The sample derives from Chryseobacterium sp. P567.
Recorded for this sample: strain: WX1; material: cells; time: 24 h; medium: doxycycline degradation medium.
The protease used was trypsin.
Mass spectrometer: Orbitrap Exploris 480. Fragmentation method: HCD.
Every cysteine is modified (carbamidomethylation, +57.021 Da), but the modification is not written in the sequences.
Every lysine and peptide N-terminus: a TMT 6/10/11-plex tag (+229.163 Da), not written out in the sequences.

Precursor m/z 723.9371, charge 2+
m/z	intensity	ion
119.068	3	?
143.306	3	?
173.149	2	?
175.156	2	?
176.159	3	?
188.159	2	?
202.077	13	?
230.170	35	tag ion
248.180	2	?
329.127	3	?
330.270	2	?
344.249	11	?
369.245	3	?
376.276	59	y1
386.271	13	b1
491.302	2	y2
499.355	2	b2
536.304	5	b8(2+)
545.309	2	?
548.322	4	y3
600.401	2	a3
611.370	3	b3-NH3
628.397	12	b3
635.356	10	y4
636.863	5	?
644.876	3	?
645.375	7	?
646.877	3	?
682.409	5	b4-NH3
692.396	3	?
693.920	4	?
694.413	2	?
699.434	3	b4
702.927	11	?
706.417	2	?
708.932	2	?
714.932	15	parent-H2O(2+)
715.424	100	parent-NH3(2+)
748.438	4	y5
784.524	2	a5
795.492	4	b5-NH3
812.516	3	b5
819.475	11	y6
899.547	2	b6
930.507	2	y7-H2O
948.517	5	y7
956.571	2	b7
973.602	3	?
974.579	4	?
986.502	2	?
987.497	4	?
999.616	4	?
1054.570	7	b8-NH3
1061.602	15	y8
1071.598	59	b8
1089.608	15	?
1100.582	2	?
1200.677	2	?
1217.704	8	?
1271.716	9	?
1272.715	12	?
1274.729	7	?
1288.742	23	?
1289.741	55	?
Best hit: RIEAISGDK, probability 0.99
Modified residues: only the fixed ones | Formula: C57[13C]8H113N15[15N]2O19 | Calculated monoisotopic mass: 1445.8608 Da | Precursor error: -0.8 ppm | Cleavages seen: 8 of 8 | Protein: Alanine--tRNA ligase (alaS, A0AAD0Z382) | Location: 694-702 | Precursor neutral mass: 1445.860 Da | Order not shown by the fragments: none